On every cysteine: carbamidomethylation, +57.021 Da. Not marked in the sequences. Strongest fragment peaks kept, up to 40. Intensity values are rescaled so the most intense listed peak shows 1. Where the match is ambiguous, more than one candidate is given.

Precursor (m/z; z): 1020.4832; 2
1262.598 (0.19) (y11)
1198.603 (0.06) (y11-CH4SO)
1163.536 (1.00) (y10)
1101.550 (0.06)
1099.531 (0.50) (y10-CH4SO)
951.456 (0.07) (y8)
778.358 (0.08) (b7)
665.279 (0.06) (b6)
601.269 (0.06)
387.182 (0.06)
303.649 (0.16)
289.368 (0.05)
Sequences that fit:
#1 YLDSGELVPDSVTNEM[Oxidation]VR 0.60
#2 none of these 0.40
Neutral mass: 2038.952 Da

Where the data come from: organism=Amycolatopsis mediterranei S699. Experimental condition: material: cells. The protease here was trypsin. Instrument | Q Exactive.